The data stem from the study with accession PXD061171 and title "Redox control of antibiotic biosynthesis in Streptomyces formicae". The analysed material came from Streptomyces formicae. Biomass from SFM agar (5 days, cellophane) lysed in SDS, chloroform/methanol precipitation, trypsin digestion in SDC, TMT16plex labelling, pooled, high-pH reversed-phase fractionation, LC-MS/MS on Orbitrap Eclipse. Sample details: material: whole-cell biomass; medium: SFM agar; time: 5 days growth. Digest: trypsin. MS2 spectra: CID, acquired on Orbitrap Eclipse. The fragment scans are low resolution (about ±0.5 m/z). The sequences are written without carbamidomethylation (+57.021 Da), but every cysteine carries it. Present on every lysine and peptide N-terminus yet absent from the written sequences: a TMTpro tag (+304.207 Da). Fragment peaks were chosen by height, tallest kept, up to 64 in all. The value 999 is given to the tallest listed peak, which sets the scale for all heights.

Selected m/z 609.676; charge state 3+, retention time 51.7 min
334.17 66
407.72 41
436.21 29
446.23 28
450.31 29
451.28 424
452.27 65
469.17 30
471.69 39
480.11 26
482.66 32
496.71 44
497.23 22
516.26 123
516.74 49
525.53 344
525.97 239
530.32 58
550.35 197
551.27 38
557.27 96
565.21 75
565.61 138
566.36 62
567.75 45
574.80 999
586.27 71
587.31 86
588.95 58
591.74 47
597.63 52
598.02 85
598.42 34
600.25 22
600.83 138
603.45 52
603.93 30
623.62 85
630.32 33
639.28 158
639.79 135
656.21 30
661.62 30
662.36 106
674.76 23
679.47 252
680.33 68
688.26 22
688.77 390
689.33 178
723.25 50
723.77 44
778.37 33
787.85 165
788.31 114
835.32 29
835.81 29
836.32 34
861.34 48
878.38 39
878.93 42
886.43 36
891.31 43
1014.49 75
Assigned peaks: y_1 +K = 451.28, y_2 +V = 550.35, y_3 +E = 679.47, y_4 +V = 778.37, b_7 = 891.31, b_9++ +TG = 525.53, b_10++ +V = 574.80, b_11++ +E = 639.28, b_12++ +V = 688.77, y_3-NH3 = 662.36, b_9-H2O++ = 516.26, y_1 isotope = 452.27, y_2 isotope = 551.27, y_3 isotope = 680.33
Matches:
  NTGDGAATGVEVK 90%
Modifications: only the fixed ones
Explained intensity: 51%
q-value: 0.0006
Source protein: Internalin, putative (KY5_5654, A0A291QGE2)
Species: Streptomyces formicae
Precursor neutral mass: 1826.006 Da
Order not shown by the fragments: N1-A7, T8-G9